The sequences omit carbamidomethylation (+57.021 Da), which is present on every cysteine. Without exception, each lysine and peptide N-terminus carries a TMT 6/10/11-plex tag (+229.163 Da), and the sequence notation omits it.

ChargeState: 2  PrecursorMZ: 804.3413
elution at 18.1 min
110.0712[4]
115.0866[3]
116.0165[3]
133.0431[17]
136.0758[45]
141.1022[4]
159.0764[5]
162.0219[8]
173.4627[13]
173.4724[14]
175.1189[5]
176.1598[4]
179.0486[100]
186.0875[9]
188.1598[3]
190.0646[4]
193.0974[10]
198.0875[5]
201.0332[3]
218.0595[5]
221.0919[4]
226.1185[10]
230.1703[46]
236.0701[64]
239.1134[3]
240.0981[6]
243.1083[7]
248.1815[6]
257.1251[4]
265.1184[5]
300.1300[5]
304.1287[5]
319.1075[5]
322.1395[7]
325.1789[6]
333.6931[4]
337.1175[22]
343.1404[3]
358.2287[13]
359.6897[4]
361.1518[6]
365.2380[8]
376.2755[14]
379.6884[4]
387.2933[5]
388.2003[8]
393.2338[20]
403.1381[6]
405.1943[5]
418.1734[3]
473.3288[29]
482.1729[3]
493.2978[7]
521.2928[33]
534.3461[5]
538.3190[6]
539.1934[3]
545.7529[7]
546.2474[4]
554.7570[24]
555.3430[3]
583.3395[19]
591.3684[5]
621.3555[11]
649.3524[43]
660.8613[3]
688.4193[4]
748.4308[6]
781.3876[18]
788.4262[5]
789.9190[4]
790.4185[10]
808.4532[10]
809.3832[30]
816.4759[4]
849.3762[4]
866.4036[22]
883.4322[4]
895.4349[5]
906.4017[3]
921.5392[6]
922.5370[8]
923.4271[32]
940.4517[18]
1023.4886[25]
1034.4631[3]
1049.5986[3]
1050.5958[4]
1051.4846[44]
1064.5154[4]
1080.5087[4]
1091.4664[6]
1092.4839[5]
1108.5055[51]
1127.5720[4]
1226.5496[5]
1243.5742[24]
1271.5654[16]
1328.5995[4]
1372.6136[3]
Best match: YQQCGGQGYTGC
Conf.: 99%
PTMs: only the fixed ones
Calculated mass: 1606.6707 Da
Precursor error: -1.7 ppm
Matched intensity: 67%
Cleavages seen: 11 of 11
Protein: lytic cellulose monooxygenase (C4-dehydrogenating) (CTHT_0022130, G0S408)
Termini: one end was not made by the enzyme
Residues whose order the peaks leave open: none
Matched peaks:
- imm(C(cam)), 133.0431
- imm(Y), 136.0758
- internal TG, 159.0764
- y1, 179.0486
- internal GQ, 186.0875
- internal GY-CO, 193.0974
- y2-H2O, 218.0595
- internal GY, 221.0919
- intact tag, 230.1703
- y2, 236.0701
- internal GGQ, 243.1083
- internal QQ, 257.1251
- internal YT, 265.1184
- internal GGQG, 300.1300
- internal GYT-H2O, 304.1287
- y3-H2O, 319.1075
- internal GYT, 322.1395
- y3, 337.1175
- a1, 365.2380
- b1, 393.2338
- internal QCGG, 403.1381
- y4-H2O, 482.1729
- a2, 493.2978
- b2, 521.2928
- y5-H2O, 539.1934
- a3, 621.3555
- b3, 649.3524
- a4, 781.3876
- b4, 809.3832
- b5-NH3, 849.3762
- b5, 866.4036
- a6, 895.4349
- b6-NH3, 906.4017
- b6, 923.4271
- a7, 1023.4886
- b7-NH3, 1034.4631
- b7, 1051.4846
- a8, 1080.5087
- b8, 1108.5055
- a9, 1243.5742
- b9, 1271.5654
- b10, 1372.6136

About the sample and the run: Organism of origin: Thermochaetoides thermophila. Recorded for this sample: strain: CGMCC 3.17990; material: mycelium; medium: CCM medium; time: 3 days growth; temperature: 30, 50 and 55 °C mixed in one TMT set; fraction: 1. The protease used was trypsin. The measurements used Q Exactive Plus as the mass spectrometer and HCD for fragmentation.